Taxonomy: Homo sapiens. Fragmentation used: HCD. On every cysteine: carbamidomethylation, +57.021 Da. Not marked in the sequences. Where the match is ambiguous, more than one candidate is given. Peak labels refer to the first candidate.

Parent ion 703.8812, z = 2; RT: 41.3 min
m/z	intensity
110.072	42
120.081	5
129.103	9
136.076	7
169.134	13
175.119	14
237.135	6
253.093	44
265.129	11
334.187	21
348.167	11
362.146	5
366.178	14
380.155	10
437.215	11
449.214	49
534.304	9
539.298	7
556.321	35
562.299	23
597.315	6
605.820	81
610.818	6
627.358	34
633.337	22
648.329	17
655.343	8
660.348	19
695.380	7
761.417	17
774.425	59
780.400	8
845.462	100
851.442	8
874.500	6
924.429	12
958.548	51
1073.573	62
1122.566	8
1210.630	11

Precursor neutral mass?
With 1.00728 as the proton mass, (m/z − 1.00728) × 2 = 1405.748 Da.

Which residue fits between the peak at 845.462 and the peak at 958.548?
The separation is 113.086, consistent with leucine or isoleucine (L/I) at residue mass 113.084.

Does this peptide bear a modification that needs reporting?
No modification to report.

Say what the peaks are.
y1 at 175.119, y5 at 556.321, y6 at 627.358, y7 at 774.425, y8 at 845.462, y9 at 958.548, y10 at 1073.573, y11 at 1210.630, y11 2+ at 605.820, b3 at 334.187, b4 at 449.214, b5 at 562.299, b6 at 633.337, b7 at 780.400, b8 at 851.442, y5-NH3 at 539.298, a2 at 169.134, a5 at 534.304, int. VH at 237.135, int. HD at 253.093, int. HDI at 366.178, int. HDIA at 437.215, H immonium at 110.072, F immonium at 120.081

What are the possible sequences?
{"PVHDIAFAPNLGR": "firm"}

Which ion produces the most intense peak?
That's y8 at m/z 845.462, in other words the last 8 residues (AFAPNLGR), charge 1+.